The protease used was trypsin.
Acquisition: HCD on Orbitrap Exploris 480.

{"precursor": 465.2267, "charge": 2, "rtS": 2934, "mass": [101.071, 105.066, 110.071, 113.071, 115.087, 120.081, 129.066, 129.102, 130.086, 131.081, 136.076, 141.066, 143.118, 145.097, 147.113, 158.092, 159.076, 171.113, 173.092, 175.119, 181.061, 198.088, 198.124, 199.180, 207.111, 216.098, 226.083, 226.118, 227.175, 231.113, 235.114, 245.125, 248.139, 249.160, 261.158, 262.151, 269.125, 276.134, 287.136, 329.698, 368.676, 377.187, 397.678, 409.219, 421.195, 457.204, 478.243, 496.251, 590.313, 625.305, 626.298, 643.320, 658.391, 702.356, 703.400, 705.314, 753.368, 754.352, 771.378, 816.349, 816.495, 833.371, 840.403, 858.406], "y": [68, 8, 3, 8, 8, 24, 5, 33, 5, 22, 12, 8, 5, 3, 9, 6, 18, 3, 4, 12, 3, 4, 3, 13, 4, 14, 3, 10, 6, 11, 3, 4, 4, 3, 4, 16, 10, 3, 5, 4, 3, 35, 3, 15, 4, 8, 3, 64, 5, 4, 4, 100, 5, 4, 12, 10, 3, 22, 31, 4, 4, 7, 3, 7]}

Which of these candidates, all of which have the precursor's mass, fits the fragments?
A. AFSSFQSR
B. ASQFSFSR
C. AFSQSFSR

Option B: ASQFSFSR. Number of matched b and y ions: 3 for A, 9 for B and 5 for C.

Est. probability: 0.99
Assigned peaks: 643.320 is y5, 101.071 is immonium Q, 496.251 is y4, 377.187 is y6-18^2+, 771.378 is y6, 120.081 is immonium F, 754.352 is y6-17, 131.081 is a2, 159.076 is b2, 262.151 is y2, 409.219 is y3, 216.098 is internal SQ, 175.119 is y1, 269.125 is b3-18, 141.066 is b2-18, 858.406 is y7, 158.092 is y1-17, 287.136 is b3, 421.195 is y7-17^2+, 245.125 is y2-17, 248.139 is internal QF-28, 625.305 is y5-18, 626.298 is y5-17, 198.088 is internal SQ-18, 276.134 is internal QF, 840.403 is y7-18, 753.368 is y6-18, 478.243 is y4-18